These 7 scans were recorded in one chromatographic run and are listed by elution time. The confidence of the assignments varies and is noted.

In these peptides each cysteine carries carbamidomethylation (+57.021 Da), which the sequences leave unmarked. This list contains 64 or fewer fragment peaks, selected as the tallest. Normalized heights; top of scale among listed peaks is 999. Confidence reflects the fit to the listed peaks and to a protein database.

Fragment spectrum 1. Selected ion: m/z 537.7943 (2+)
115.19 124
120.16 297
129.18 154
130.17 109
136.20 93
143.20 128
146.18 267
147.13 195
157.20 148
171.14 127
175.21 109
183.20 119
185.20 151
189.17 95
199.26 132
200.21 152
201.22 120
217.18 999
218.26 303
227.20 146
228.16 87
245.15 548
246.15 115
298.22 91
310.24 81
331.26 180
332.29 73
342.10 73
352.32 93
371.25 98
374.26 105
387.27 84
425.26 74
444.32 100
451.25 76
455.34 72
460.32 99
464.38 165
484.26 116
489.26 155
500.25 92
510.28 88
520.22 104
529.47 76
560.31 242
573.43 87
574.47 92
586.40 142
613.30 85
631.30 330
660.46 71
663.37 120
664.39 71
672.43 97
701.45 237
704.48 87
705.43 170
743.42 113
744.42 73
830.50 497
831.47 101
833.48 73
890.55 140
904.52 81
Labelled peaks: y1 at 147.13, y3 at 331.26, y4 at 444.32, y6 at 586.40, y7 at 701.45, y8 at 830.50, y9^2 at 451.25, b2 at 245.15, b3 at 374.26, b4 at 489.26, b5 at 560.31, b6 at 631.30, b7 at 744.42, y1-H2O at 129.18, y2-H2O at 200.21, b2-H2O at 227.20, b6-H2O at 613.30, a1 at 146.18, a2 at 217.18, immonium F at 120.16, y8 M+1 at 831.47
Top hit: (+26.02)-FAEDAALLAK - highly likely

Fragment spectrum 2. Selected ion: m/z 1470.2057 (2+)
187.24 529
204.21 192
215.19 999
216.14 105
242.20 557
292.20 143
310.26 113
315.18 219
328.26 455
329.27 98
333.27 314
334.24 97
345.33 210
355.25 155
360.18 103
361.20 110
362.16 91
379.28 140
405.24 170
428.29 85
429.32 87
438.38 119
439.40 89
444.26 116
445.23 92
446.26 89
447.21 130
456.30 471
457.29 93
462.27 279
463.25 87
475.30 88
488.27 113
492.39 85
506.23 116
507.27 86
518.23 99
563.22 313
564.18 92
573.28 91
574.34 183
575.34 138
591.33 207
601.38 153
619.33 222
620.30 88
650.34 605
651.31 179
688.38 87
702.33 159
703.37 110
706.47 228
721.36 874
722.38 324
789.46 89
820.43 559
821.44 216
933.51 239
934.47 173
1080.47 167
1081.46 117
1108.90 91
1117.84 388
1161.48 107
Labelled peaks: y2 at 204.21, y3 at 333.27, y4 at 462.27, y5 at 563.22, y6 at 650.34, y7 at 721.36, y8 at 820.43, y9 at 933.51, y10 at 1080.47, y20^2 at 1117.84, b2 at 215.19, b3 at 328.26, b4 at 456.30, b5 at 619.33, b6 at 706.47, y3-H2O at 315.18, y4-H2O at 444.26, b3-H2O at 310.26, b4-H2O at 438.38, b5-H2O at 601.38, b6-H2O at 688.38, a2 at 187.24, a4 at 428.29, a5 at 591.33, b4 M+1 at 457.29, y4 M+1 at 463.25, y5 M+1 at 564.18, b5 M+1 at 620.30, y6 M+1 at 651.31, y7 M+1 at 722.38, y8 M+1 at 821.44, y9 M+1 at 934.47, y10 M+1 at 1081.46
Top hit: TLLQYSPSSTNSQPW(+31.99)HFIVASTEEGK - more likely than not

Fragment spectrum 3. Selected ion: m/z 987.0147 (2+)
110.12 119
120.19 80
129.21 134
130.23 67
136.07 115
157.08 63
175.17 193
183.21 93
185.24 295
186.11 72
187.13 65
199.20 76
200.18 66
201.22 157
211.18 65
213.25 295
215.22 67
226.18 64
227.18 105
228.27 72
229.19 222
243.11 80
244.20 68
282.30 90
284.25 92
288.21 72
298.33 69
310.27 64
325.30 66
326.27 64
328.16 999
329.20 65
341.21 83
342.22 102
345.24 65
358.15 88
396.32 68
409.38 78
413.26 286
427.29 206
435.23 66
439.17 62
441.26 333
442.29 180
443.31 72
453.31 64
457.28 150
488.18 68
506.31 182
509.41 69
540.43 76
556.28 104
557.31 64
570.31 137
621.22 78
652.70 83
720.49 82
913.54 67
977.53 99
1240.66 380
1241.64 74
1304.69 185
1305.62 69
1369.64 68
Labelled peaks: y1 at 175.17, y3 at 435.23, y4 at 506.31, y5 at 621.22, y6 at 720.49, y8 at 977.53, y11 at 1304.69, b2 at 213.25, b3 at 328.16, b4 at 441.26, b5 at 540.43, y1-H2O at 157.08, b3-H2O at 310.27, a2 at 185.24, a4 at 413.26, y11 M+1 at 1305.62
Top hit: LVDIVEPTEK(+27.99)TVDALM(+15.99)R - highly likely

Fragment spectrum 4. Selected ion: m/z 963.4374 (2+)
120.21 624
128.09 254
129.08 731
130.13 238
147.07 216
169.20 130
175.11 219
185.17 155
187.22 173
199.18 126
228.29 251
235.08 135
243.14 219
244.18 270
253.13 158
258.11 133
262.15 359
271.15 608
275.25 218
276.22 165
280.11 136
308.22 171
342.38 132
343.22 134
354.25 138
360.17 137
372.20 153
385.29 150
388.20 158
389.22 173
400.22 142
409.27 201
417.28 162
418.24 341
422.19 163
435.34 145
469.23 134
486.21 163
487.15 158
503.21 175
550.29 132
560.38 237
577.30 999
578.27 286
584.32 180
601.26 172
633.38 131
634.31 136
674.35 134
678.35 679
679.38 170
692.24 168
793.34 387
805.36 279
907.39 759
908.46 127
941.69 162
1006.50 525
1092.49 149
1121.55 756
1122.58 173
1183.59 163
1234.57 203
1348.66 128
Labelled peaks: y1 at 175.11, y2 at 262.15, y3 at 409.27, y5 at 577.30, y6 at 678.35, y7 at 793.34, y8 at 907.39, y9 at 1006.50, y10 at 1121.55, y11 at 1234.57, y12 at 1348.66, b2 at 271.15, b3 at 418.24, b4 at 578.27, b5 at 692.24, b6 at 805.36, y2-H2O at 244.18, b2-H2O at 253.13, b3-H2O at 400.22, b5-H2O at 674.35, a1 at 128.09, a2 at 243.14, a4 at 550.29, immonium F at 120.21, y6 M+1 at 679.38, y8 M+1 at 908.46, y10 M+1 at 1122.58
Top hit: (+42.01)-LDFCNLDVNDTPAFSR - more likely than not

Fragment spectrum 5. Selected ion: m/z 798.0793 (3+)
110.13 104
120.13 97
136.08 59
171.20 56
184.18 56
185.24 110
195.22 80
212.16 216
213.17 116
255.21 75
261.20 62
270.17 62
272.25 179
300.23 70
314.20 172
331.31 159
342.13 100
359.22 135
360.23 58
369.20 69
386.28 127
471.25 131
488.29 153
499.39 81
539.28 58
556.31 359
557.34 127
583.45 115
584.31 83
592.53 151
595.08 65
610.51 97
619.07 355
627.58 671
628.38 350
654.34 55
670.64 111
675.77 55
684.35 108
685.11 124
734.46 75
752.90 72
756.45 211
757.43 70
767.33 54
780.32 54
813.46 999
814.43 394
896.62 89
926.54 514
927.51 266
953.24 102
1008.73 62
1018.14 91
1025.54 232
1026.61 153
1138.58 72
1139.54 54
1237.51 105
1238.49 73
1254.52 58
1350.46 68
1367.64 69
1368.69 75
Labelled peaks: y2 at 272.25, y3 at 386.28, y4 at 499.39, y5 at 556.31, y6^2 at 314.20, y7 at 756.45, y8 at 813.46, y9 at 926.54, y11 at 1138.58, y15^2 at 752.90, y18^2 at 896.62, y19^2 at 953.24, b2 at 212.16, b3 at 359.22, b4 at 488.29, b11^2 at 592.53, b12 at 1254.52, b13 at 1367.64, y2-NH3 at 255.21, y3-NH3 at 369.20, y5-NH3 at 539.28, b2-NH3 at 195.22, b3-NH3 at 342.13, b4-NH3 at 471.25, b12-H2O^2 at 619.07, a2 at 184.18, a3 at 331.31, b11-H2O^2 or b5-H2O at 583.45, y6 or b12^2 at 627.58, b13^2 or y14^2 at 684.35, b9 or y10 at 1025.54, immonium H at 110.13, immonium F at 120.13, y5 M+1 at 557.34, y7 M+1 at 757.43, y8 M+1 at 814.43, y9 M+1 at 927.51, y11 M+1 at 1139.54
Top hit: (+26.02)-QGFELDATHGTAIVLGEAGINPR - highly likely

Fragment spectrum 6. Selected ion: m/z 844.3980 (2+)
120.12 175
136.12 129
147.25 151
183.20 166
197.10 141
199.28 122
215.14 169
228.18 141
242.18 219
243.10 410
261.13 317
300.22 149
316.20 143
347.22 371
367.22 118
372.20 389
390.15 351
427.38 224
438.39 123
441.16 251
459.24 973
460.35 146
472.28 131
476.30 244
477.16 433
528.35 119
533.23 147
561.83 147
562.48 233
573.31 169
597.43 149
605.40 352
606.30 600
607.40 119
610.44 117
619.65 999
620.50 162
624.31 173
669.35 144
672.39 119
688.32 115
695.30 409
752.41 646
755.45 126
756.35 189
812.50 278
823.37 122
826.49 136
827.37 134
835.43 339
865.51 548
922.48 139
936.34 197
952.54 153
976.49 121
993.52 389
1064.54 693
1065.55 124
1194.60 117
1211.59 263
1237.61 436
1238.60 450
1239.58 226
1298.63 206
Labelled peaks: y1 at 147.25, y3 at 347.22, y4 at 476.30, y5 at 605.40, y6 at 752.41, y7 at 865.51, y8 at 993.52, y9 at 1064.54, y10 at 1211.59, y11 at 1298.63, b2 at 261.13, b3 at 390.15, b4 at 477.16, b5 at 624.31, b6 at 695.30, b7 at 823.37, b8 at 936.34, y2-H2O at 242.18, y8-NH3 at 976.49, b2-H2O at 243.10, b3-H2O at 372.20, b4-H2O or y4-NH3 at 459.24, y10^2 or b5-H2O at 606.30, y10-NH3 or b10-H2O at 1194.60, precursor-H2O^2 at 835.43, immonium F at 120.12, y9 M+1 at 1065.55
Top hit: (+27.99)-MTESFAQLFEESLK - highly likely

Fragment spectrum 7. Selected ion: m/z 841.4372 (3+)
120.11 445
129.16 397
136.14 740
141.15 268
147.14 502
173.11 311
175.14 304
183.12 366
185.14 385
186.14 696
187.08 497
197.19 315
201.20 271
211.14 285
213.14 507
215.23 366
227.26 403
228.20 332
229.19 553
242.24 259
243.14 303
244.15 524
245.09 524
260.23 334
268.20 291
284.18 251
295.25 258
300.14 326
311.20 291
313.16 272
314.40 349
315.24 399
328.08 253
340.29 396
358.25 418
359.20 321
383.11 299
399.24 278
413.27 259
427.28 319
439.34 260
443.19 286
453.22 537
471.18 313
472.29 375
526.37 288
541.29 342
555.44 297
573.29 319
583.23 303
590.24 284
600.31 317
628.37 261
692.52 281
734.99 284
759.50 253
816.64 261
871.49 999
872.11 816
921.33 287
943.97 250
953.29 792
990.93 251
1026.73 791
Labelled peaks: y1 at 147.14, y2 at 260.23, y4 at 472.29, y14^2 at 871.49, y15^2 at 953.29, y16^2 at 1026.73, b3 at 186.14, b5 at 358.25, b6 at 471.18, y2-H2O at 242.24, y1-H2O or b4^2 at 129.16, immonium F at 120.11, immonium Y at 136.14
Top hit: GGAATLFYPM(+15.99)W(+31.99)HLEVESLLVLK - less likely

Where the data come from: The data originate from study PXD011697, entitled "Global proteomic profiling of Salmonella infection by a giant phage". The sample: organism: Salmonella enterica serovar Typhimurium; material: cells; medium: M9CA medium with glucose. Proteolysis: trypsin. The peptides were measured on Orbitrap Fusion Lumos. Fragments were measured at unit resolution, so match them within 0.5 m/z.